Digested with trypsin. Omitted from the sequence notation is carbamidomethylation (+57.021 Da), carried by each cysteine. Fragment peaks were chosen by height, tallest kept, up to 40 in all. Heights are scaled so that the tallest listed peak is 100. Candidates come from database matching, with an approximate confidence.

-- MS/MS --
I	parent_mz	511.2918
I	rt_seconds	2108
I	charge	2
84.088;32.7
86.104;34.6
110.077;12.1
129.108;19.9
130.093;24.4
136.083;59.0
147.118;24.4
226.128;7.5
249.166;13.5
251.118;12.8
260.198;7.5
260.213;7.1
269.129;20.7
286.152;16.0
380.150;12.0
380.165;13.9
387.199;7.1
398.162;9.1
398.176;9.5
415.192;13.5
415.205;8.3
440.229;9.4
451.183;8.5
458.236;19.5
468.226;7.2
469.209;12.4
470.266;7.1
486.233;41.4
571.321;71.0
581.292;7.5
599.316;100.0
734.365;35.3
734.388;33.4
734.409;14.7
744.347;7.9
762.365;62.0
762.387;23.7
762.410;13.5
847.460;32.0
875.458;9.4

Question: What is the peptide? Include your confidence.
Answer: EREALYLK (prob. 0.95)

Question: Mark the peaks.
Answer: y2 (260.198), b2 (286.152), a3 (387.199), b3 (415.192), a4 (458.236), b4-H2O (468.226), b4-NH3 (469.209), b4 (486.233), a5 (571.321), b5 (599.316), a6 (734.388), b6 (762.387), b7 (875.458)

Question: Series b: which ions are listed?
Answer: b2, b3, b4, b5, b6 and b7.

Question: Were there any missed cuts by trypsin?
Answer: 1 altogether: after R2.